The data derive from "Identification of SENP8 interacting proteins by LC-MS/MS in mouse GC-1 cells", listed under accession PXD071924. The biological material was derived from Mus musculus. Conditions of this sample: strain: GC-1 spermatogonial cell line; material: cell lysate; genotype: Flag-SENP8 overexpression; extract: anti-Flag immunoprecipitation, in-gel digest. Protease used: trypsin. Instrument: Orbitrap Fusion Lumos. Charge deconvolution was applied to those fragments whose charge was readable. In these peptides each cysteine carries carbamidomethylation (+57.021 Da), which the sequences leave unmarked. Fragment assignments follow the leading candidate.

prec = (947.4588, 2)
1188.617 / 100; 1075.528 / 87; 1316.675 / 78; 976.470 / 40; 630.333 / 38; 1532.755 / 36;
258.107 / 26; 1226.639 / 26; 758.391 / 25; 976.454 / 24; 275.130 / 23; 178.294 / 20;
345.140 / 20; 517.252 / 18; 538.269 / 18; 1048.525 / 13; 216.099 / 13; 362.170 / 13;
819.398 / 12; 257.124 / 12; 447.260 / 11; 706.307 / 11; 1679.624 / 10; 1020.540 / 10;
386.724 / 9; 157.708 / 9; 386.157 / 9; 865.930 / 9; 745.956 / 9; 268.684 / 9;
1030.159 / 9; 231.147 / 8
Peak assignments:
1188.617 b9
1075.528 b8
1316.675 b10
976.470 b7
630.333 b5
1532.755 b12
258.107 y2-17
758.391 b6
275.130 b2
345.140 y3-17
517.252 b4
538.269 b8(2+)
216.099 internal-SQ
362.170 y3
819.398 y7
257.124 y2-18
706.307 y6
386.157 b3-18
Best hit: HHEILQW[+31.9898]VLQTDSQQ, probability 90%
Modifications: dioxidation on W7; Molecular formula: C82H124N24O28; Monoisotopic mass: 1892.9017 Da; Error: +0.7 ppm; Bond coverage: 9 of 14; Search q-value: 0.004; Taxon: Mus musculus; Measured neutral mass: 1892.903 Da; Order not fixed by the main ion series: E3-I4, T11-D12, S13-Q15